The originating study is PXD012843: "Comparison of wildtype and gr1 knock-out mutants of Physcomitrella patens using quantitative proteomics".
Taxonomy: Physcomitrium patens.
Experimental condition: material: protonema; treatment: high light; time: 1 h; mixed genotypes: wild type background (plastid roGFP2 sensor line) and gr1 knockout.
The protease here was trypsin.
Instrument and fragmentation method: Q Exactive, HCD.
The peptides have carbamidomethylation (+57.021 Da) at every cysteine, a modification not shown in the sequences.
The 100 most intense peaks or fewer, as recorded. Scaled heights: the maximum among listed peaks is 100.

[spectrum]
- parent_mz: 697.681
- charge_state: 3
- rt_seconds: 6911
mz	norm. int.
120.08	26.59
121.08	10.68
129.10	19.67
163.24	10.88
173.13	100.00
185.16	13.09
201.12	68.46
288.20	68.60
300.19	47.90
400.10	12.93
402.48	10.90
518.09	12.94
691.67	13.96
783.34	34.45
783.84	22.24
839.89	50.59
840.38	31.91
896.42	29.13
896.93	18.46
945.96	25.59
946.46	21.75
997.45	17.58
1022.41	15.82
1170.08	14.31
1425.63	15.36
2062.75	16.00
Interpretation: SIVILGDKDKEDMDEDLR [90%]
Modifications: none
Molecular formula: C87H147N23O34S
Monoisotopic mass: 2090.0201 Da
Cleavages seen: 6 of 17
Precursor neutral mass: 2090.021 Da
Residues the ladder does not order: S1-I2, G6-K10, E11-D16, L17-R18
Annotation: a2 = 173.13, y2 = 288.20, b2 = 201.12, y14++ = 839.89, b3 = 300.19, y13++ = 783.34, y14++ 13C = 840.38, y15++ = 896.42, y16++ = 945.96, y13++ 13C = 783.84, y16++ 13C = 946.46, y15++ 13C = 896.93, y8 = 1022.41, precursor-H2O+++ = 691.67